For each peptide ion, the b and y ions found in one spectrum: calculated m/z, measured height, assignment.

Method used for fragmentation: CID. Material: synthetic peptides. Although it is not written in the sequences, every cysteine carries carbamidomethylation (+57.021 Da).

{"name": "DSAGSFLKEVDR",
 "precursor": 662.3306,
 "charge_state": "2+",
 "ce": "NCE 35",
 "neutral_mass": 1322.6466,
 "mz": [604.817, 561.301, 646.352, 759.436, 518.257, 525.783, 906.504, 1149.542, 1050.558, 389.214, 993.536, 497.272, 935.447, 1034.515, 678.309, 453.756, 290.146, 1121.595, 565.225, 418.157, 331.125, 274.103, 806.404, 468.227, 380.222, 203.066, 575.275, 1208.627],
 "intensity": [100, 22, 22, 19, 17, 16, 14, 12, 9, 8, 6, 6, 5, 4, 3, 3, 2, 2, 2, 1, 1, 1, 1, 1, 1, 1, 1, 1],
 "ion": ["y11^2", "y10^2", "y5", "y6", "y4", "y9^2", "y7", "b11", "y9", "y3", "y8", "y8^2", "b9", "b10", "b7", "y7^2", "y2", "y10", "b6", "b5", "b4", "b3", "b8", "b9^2", "y6^2", "b2", "b11^2", "y11"]}

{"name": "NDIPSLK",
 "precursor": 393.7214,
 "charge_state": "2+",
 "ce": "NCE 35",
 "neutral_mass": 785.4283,
 "mz": [444.282, 557.366, 343.161, 230.077, 672.393, 640.330, 527.246, 147.113, 260.197, 347.229, 336.700, 440.214, 222.644, 279.186],
 "intensity": [100, 71, 53, 39, 11, 9, 4, 3, 3, 3, 1, 1, 1, 1],
 "ion": ["y4", "y5", "b3", "b2", "y6", "b6", "b5", "y1", "y2", "y3", "y6^2", "b4", "y4^2", "y5^2"]}

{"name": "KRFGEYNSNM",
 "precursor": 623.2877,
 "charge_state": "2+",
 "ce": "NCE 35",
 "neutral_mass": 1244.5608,
 "mz": [548.762, 895.442, 781.399, 982.474, 491.741, 1117.473, 448.225, 961.372, 285.203, 618.336, 264.101, 351.133, 489.293, 559.240, 465.176, 432.272, 1096.517, 391.203, 814.304, 757.282],
 "intensity": [100, 43, 26, 24, 22, 17, 17, 16, 15, 14, 12, 12, 11, 10, 5, 4, 4, 2, 2, 1],
 "ion": ["b9^2", "b7", "b6", "b8", "b8^2", "y9", "b7^2", "y8", "b2", "b5", "y2", "y3", "b4", "y9^2", "y4", "b3", "b9", "b6^2", "y7", "y6"]}

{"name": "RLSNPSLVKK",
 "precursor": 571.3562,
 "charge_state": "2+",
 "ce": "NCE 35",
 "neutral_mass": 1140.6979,
 "mz": [867.505, 768.436, 995.600, 275.208, 471.267, 655.352, 374.276, 671.445, 498.303, 985.604, 434.256, 487.360, 493.306, 328.180, 384.722, 357.224, 872.520, 785.488, 270.192, 393.248, 287.700, 284.664, 336.226, 574.392],
 "intensity": [100, 42, 40, 12, 9, 8, 6, 4, 3, 3, 2, 2, 2, 1, 1, 1, 1, 1, 1, 1, 1, 1, 1, 1],
 "ion": ["b8", "b7", "b9", "y2", "b4", "b6", "y3", "y6", "b9^2", "y9", "b8^2", "y4", "y9^2", "b6^2", "b7^2", "b3", "y8", "y7", "b2", "y7^2", "y5^2", "b5^2", "y6^2", "y5"]}

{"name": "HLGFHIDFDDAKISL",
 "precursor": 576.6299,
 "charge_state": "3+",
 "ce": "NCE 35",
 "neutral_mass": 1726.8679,
 "mz": [410.709, 698.836, 592.299, 739.370, 755.378, 1023.499, 296.653, 541.756, 795.912, 634.788, 908.472, 798.894, 531.350, 251.150, 484.243, 455.240, 761.404, 353.195, 646.377, 460.313, 219.134, 1268.569, 705.383, 820.410, 332.218, 1136.583, 454.740, 637.325, 568.795, 512.253, 1197.532, 1082.505, 967.478, 308.172, 710.859, 266.179, 228.124, 381.206, 1273.642, 1396.664],
 "intensity": [100, 62, 55, 55, 49, 38, 38, 37, 36, 36, 29, 26, 26, 25, 22, 22, 20, 17, 14, 13, 13, 9, 9, 7, 6, 6, 5, 5, 4, 4, 4, 2, 2, 2, 1, 1, 1, 1, 1, 1],
 "ion": ["b7^2", "b12^2", "b5", "y13^2", "b13^2", "y9", "b5^2", "b9^2", "y14^2", "b11^2", "y8", "b14^2", "y5", "b2", "b8^2", "b4", "y7", "b6^2", "y6", "y4", "y2", "b11", "b6", "b7", "y3", "y10", "y8^2", "y11^2", "y10^2", "y9^2", "b10", "b9", "b8", "b3", "y12^2", "y5^2", "b4^2", "y7^2", "y11", "b12"]}

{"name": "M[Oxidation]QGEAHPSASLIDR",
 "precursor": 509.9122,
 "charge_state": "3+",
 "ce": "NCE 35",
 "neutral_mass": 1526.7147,
 "mz": [626.818, 498.267, 429.738, 670.261, 533.786, 858.468, 403.230, 276.101, 462.165, 598.307, 690.847, 674.383, 603.346, 677.309, 175.119, 335.634, 761.415, 290.146, 516.314, 427.677, 463.195, 619.795, 258.661, 563.253, 302.177, 533.202, 333.123, 381.211, 202.119, 384.161, 995.527, 854.346, 925.383, 1012.415, 1125.499, 1066.564, 767.314, 1195.607],
 "intensity": [100, 56, 46, 17, 15, 13, 10, 9, 9, 8, 7, 6, 6, 5, 4, 4, 4, 3, 2, 2, 2, 2, 2, 1, 1, 1, 1, 1, 1, 1, 1, 1, 1, 1, 1, 1, 1, 1],
 "ion": ["y12^2", "y9^2", "y8^2", "b6", "y10^2", "y8", "y3", "b2", "b4", "y11^2", "y13^2", "y6", "y5", "b13^2", "y1", "b6^2", "y7", "y2", "y4", "b8^2", "b9^2", "b12^2", "y4^2", "b11^2", "y5^2", "b5", "b3", "y7^2", "y3^2", "b7^2", "y9", "b8", "b9", "b10", "b11", "y10", "b7", "y11"]}

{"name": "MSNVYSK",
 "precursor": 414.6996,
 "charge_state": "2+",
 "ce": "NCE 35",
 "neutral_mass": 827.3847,
 "mz": [697.352, 610.320, 397.208, 219.080, 496.277, 234.145, 432.191, 333.123, 595.254, 147.113, 682.286, 305.663, 349.179, 248.642],
 "intensity": [100, 57, 28, 18, 11, 7, 6, 5, 3, 2, 1, 1, 1, 1],
 "ion": ["y6", "y5", "y3", "b2", "y4", "y2", "b4", "b3", "b5", "y1", "b6", "y5^2", "y6^2", "y4^2"]}

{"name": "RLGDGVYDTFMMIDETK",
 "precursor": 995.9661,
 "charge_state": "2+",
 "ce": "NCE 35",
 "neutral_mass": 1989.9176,
 "mz": [876.421, 442.241, 1549.691, 922.913, 1115.511, 1255.578, 1386.618, 1614.729, 1499.702, 861.373, 1124.537, 736.355, 1743.772, 492.230, 977.469, 605.314, 867.395, 693.813, 761.394, 628.292, 598.331, 1014.463, 377.203, 750.355, 807.868, 1230.538, 832.863, 489.238, 1393.601, 872.389, 1844.819, 558.259, 697.304, 917.916, 499.262, 327.214, 1721.740, 746.839, 775.349, 1492.670, 1664.718],
 "intensity": [100, 93, 84, 84, 73, 53, 47, 44, 40, 36, 33, 30, 29, 27, 23, 22, 20, 16, 16, 14, 13, 10, 10, 9, 9, 9, 8, 8, 7, 7, 7, 7, 6, 4, 4, 4, 3, 3, 2, 1, 1],
 "ion": ["b8", "b4", "y13", "b16^2", "y9", "b11", "b12", "b14", "b13", "y15^2", "b10", "y6", "b15", "y4", "b9", "y5", "y7", "b12^2", "b7", "b11^2", "b6", "y8", "y3", "b13^2", "b14^2", "y10", "y14^2", "b9^2", "y11", "b15^2", "b16", "y9^2", "y11^2", "y16^2", "b5", "b3", "y15", "y12^2", "y13^2", "y12", "y14"]}

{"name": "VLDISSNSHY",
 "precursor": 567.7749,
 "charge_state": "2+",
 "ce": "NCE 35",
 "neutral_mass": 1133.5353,
 "mz": [922.390, 694.279, 328.187, 607.247, 441.271, 213.160, 807.363, 528.303, 520.215, 477.238, 518.241, 406.172, 953.469, 1035.474, 615.335, 461.699, 729.378, 319.140, 182.081, 816.410, 347.643],
 "intensity": [100, 78, 35, 25, 24, 23, 22, 10, 7, 7, 4, 4, 3, 3, 3, 3, 2, 1, 1, 1, 1],
 "ion": ["y8", "y6", "b3", "y5", "b4", "b2", "y7", "b5", "y4", "b9^2", "y9^2", "y3", "b9", "y9", "b6", "y8^2", "b7", "y2", "y1", "b8", "y6^2"]}

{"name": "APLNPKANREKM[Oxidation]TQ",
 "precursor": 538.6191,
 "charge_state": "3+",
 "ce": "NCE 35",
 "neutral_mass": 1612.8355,
 "mz": [723.380, 610.349, 609.817, 666.838, 734.390, 396.224, 771.906, 497.243, 683.867, 461.724, 169.097, 282.181, 561.290, 652.297, 248.124, 481.780, 546.301, 395.159, 993.478, 621.372, 922.441, 808.398, 404.703, 1218.626, 311.190, 1219.691, 493.277, 806.452, 1121.573, 1091.596, 262.131, 962.553, 403.730],
 "intensity": [100, 65, 60, 42, 19, 13, 10, 8, 5, 5, 4, 4, 3, 3, 2, 2, 2, 2, 2, 1, 1, 1, 1, 1, 1, 1, 1, 1, 1, 1, 1, 1, 1],
 "ion": ["y12^2", "b11^2", "y10^2", "y11^2", "b13^2", "b4", "y13^2", "y8^2", "b12^2", "y7^2", "b2", "b3", "y9^2", "y5", "y2", "b9^2", "b10^2", "y3", "y8", "b6", "y7", "y6", "y6^2", "y10", "b6^2", "b11", "b5", "b8", "y9", "b10", "y4^2", "b9", "b8^2"]}

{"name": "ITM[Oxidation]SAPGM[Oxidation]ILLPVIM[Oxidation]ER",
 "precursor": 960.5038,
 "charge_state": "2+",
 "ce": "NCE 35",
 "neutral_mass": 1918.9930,
 "mz": [760.402, 1400.764, 1160.605, 873.486, 986.570, 1047.521, 520.244, 564.281, 700.886, 1356.727, 451.197, 1099.654, 934.437, 821.353, 853.438, 1471.801, 1469.811, 1745.889, 1303.711, 903.962, 1558.833, 663.349, 362.174, 652.359, 1257.658, 617.296, 449.206, 1246.690, 779.920, 1616.846, 304.162],
 "intensity": [100, 73, 34, 27, 22, 15, 12, 11, 10, 9, 8, 8, 7, 6, 5, 5, 4, 3, 2, 2, 2, 2, 1, 1, 1, 1, 1, 1, 1, 1, 1],
 "ion": ["y6", "y12", "b11", "y7", "y8", "b10", "b5", "y4", "y12^2", "b13", "y3", "y9", "b9", "b8", "y15^2", "y13", "b14", "b16", "y11", "y16^2", "y14", "y5", "b3", "y11^2", "b12", "b6", "b4", "y10", "y14^2", "b15", "y2"]}

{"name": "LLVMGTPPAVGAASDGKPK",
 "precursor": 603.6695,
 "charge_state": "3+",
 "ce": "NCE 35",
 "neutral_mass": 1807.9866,
 "mz": [791.917, 676.862, 742.382, 783.421, 648.351, 326.244, 227.175, 597.828, 457.284, 514.306, 831.948, 712.406, 848.459, 549.301, 429.282, 544.309, 702.378, 631.341, 615.353, 830.437, 809.459, 880.496, 387.211, 244.166, 316.174, 979.565, 372.261, 351.693, 929.505, 465.256, 1000.542, 215.145, 1194.648, 1097.595, 1036.586, 1352.717, 1265.692, 1380.719, 1295.695],
 "intensity": [100, 72, 71, 14, 14, 13, 12, 11, 9, 7, 6, 6, 5, 5, 5, 4, 4, 4, 3, 3, 2, 1, 1, 1, 1, 1, 1, 1, 1, 1, 1, 1, 1, 1, 1, 1, 1, 1, 1],
 "ion": ["y17^2", "y15^2", "y16^2", "b17^2", "y14^2", "b3", "b2", "y13^2", "b4", "b5", "b18^2", "b7", "y18^2", "y12^2", "y4", "y5", "y7", "y6", "b6", "y9", "b8", "b9", "y8^2", "y2", "y6^2", "b10", "y3", "y7^2", "y10", "y10^2", "y11", "y4^2", "y13", "y12", "b11", "y15", "b14", "b15", "y14"]}

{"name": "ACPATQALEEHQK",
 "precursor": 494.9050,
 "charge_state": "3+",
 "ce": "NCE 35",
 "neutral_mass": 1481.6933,
 "mz": [626.320, 232.075, 577.794, 542.275, 412.230, 275.171, 668.801, 670.315, 706.335, 700.308, 604.772, 541.273, 427.722, 629.271, 329.128, 392.203, 400.165, 783.400, 501.213, 854.437, 982.495, 147.113, 335.661, 942.435, 271.140],
 "intensity": [100, 12, 1, 1, 1, 1, 1, 1, 1, 1, 1, 1, 1, 1, 1, 1, 1, 1, 1, 1, 1, 1, 1, 1, 1],
 "ion": ["y11^2", "b2", "y10^2", "y9^2", "y3", "y2", "b12^2", "y5", "y12^2", "b7", "b11^2", "y4", "y7^2", "b6", "b3", "y6^2", "b4", "y6", "b5", "y7", "y8", "y1", "y5^2", "b9", "y4^2"]}